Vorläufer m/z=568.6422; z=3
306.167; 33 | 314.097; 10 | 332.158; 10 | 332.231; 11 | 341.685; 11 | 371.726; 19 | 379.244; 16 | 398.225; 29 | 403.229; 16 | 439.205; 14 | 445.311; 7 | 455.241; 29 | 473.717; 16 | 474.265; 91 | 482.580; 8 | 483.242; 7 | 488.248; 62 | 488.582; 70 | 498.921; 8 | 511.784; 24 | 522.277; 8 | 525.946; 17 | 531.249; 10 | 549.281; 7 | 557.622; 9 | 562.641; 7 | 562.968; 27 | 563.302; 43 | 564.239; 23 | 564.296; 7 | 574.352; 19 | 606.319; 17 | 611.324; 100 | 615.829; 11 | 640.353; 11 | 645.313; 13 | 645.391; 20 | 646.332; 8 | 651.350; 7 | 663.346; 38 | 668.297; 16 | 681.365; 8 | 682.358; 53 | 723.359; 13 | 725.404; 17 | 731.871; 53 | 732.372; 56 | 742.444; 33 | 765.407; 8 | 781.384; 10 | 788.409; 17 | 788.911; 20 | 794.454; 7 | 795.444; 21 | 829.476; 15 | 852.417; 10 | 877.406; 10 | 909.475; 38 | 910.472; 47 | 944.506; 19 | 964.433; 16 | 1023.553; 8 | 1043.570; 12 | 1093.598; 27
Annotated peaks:
- 306.167: y5²⁺
- 341.685: y6²⁺
- 379.244: b3
- 398.225: y7²⁺
- 403.229: y3
- 455.241: b8²⁺
- 474.265: y4
- 488.248: y13³⁺
- 488.582: y13³⁺+i
- 511.784: b9²⁺
- 525.946: y14³⁺
- 562.641: p-H2O³⁺
- 562.968: p-NH3³⁺
- 563.302: p-NH3³⁺+i
- 606.319: y11²⁺
- 611.324: y5
- 615.829: b11²⁺
- 651.350: b12²⁺
- 663.346: y12²⁺
- 681.365: b6
- 682.358: y6
- 723.359: y13-NH3²⁺
- 731.871: y13²⁺
- 732.372: y13²⁺+i
- 765.407: b14²⁺
- 788.409: y14²⁺
- 788.911: y14²⁺+i
- 794.454: b7
- 795.444: y7
- 909.475: b8
- 910.472: y8
- 1023.553: y9
- 1093.598: b10
Best candidate: KLHNSTLDLAHALDR
Assignment confidence: 0.99
Modifications: none; Molecular formula: C73H122N24O23; Theoretical neutral mass: 1702.9115 Da; Precursor mass error: -3.9 ppm; Matched intensity: 72%; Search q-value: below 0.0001; Precursor neutral mass: 1702.905 Da; Residues whose order the peaks leave open: S5-T6, L13-D14

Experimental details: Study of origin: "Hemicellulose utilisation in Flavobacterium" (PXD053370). Material from Flavobacterium sp. F52 was analysed. Sample conditions: strain: DSM2064 (UW101); material: whole cells; medium: minimal A medium with xyloglucan. Digestion enzyme: trypsin. Instrument = Orbitrap Fusion.